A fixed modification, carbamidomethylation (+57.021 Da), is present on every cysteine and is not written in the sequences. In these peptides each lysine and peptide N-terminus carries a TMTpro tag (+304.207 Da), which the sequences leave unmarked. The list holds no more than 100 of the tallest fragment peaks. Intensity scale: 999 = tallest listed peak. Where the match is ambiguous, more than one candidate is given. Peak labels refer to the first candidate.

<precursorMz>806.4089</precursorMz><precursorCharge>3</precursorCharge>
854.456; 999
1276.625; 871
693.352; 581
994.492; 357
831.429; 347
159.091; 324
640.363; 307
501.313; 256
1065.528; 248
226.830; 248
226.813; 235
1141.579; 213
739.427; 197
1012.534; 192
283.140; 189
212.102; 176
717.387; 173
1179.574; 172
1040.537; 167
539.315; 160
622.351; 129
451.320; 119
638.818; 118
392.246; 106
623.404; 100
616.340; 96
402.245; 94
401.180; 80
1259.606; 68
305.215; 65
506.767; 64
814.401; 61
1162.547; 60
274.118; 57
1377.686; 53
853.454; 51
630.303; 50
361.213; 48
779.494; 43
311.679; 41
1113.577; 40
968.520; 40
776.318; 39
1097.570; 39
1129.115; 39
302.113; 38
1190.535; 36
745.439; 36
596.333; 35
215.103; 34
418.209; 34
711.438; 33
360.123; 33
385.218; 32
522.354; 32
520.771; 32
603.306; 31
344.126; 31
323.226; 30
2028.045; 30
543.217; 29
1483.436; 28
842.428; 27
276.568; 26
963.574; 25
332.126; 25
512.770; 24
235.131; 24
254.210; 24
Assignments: 402.245 -> y3, 501.313 -> y4, 616.340 -> y5, 717.387 -> y6, 831.429 -> y7, 994.492 -> y8, 1065.528 -> y9, 1179.574 -> y10, 1276.625 -> y11, 638.818 -> y11^2, 1377.686 -> y12, 392.246 -> b1, 539.315 -> b2, 640.363 -> b3, 739.427 -> b4, 854.456 -> b5, 1040.537 -> b6, 1141.579 -> b7, 385.218 -> y3-NH3, 814.401 -> y7-NH3, 1162.547 -> y10-NH3, 1259.606 -> y11-NH3, 630.303 -> y11-NH3^2, 622.351 -> b3-H2O, 711.438 -> a4, 1012.534 -> a6, 212.102 -> int(PN), 215.103 -> int(VD), 274.118 -> int(DW-CO), 283.140 -> int(PNA), 302.113 -> int(DW), 401.180 -> int(VDW), 159.091 -> imm W, 305.215 -> tag ion
Suggested sequence: SFTVDWTPNAYNTDVQVR, probability 99%
Chemical formula: C102[13C]7H162N26[15N]2O34 | Calculated monoisotopic mass: 2416.1984 Da | Error: +2.7 ppm | Matched intensity: 74% | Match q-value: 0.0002 | Protein: Putative hemagglutinin/hemolysin-related protein (Bd0209, Q6MR86) | Species: Bdellovibrio bacteriovorus | Precursor neutral mass: 2416.205 Da | Residues whose order the peaks leave open: Q16-R18

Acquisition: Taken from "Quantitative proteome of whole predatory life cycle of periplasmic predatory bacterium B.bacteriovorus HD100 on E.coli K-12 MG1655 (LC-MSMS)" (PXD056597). The sample material stems from Bdellovibrio bacteriovorus HD100. The sample: strain: HD100 and K-12 MG1655; material: cell pellet; genotype: wild type; medium: Ca/HEPES buffer. Proteins were cut into peptides with trypsin. Instrument for these spectra: Orbitrap Fusion Lumos.